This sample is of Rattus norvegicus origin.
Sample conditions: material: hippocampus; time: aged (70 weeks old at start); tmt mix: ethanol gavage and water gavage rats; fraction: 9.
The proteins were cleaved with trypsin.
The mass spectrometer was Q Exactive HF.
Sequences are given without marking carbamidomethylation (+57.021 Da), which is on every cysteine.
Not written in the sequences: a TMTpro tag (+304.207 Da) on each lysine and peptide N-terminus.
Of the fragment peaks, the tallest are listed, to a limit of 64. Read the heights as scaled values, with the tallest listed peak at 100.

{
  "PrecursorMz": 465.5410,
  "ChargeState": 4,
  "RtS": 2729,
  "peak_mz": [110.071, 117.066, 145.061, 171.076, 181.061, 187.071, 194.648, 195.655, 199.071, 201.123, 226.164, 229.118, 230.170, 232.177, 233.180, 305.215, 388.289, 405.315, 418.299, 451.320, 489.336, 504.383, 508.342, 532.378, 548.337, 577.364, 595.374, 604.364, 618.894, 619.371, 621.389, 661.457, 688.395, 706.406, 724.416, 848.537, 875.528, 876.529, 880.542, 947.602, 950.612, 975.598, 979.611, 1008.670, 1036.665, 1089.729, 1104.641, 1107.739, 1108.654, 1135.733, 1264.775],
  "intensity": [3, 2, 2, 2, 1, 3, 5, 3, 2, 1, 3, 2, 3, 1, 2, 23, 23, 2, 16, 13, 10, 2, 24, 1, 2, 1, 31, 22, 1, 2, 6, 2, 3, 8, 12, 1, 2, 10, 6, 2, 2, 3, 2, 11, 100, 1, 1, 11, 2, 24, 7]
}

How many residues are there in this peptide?
9 amino acid residues.

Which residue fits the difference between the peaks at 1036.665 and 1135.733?
The match is valine (V): gap 99.068, residue mass 99.068.

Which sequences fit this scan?
IADKVESGK - firm

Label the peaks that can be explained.
1036.665 -> b4, 595.374 -> y3, 508.342 -> y2, 1135.733 -> b5, 305.215 -> whole tag, 604.364 -> b3, 418.299 -> b1, 451.320 -> y1, 724.416 -> y4, 1008.670 -> a4, 1107.739 -> a5, 489.336 -> b2, 706.406 -> y4-H2O, 1264.775 -> b6, 226.164 -> y1²⁺, 187.071 -> AD internal, 548.337 -> DK internal, 619.371 -> ADK internal, 504.383 -> KV-CO internal, 145.061 -> SG internal, 117.066 -> SG-CO internal, 229.118 -> VE internal, 577.364 -> y3-H2O, 532.378 -> KV internal, 201.123 -> VE-CO internal

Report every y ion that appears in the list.
y1, y2, y3 and y4.